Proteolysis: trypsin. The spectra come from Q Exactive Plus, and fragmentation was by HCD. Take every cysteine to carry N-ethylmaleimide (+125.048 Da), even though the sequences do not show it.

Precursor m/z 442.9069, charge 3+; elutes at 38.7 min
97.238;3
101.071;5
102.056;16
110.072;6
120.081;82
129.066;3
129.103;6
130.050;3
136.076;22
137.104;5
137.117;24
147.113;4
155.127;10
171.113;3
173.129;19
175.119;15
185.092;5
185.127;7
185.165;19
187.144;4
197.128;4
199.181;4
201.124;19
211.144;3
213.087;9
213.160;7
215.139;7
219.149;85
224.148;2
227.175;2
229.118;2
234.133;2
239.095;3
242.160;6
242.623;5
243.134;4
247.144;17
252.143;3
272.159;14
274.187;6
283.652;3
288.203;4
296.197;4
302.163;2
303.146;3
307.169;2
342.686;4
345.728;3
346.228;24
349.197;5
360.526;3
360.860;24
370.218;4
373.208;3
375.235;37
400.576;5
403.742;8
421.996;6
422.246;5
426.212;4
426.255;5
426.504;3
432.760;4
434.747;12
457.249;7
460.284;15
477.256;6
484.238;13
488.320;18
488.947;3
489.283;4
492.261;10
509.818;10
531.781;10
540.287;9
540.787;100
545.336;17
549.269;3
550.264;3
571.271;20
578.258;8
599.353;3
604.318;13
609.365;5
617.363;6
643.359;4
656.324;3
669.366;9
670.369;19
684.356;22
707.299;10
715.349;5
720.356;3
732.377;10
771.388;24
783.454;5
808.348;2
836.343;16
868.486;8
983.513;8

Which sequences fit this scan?
FVPDK(+8)QFSGASK(+8) (confidence 99%)

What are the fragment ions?
  101.071 Imm-Q
  120.081 Imm-F
  137.117 y1-H2O
  155.127 y1
  219.149 a2
  224.148 y2-H2O
  242.160 y2
  247.144 b2
  349.197 PDK(+8) internal
  360.860 y10 3+
  370.218 y4
  434.747 y8 2+
  457.249 y5
  477.256 PDK(+8)Q internal
  492.261 y9 2+
  531.781 y10-H2O 2+
  540.787 y10 2+
  604.318 y6
  715.349 y7-NH3
  732.377 y7
  868.486 y8
  983.513 y9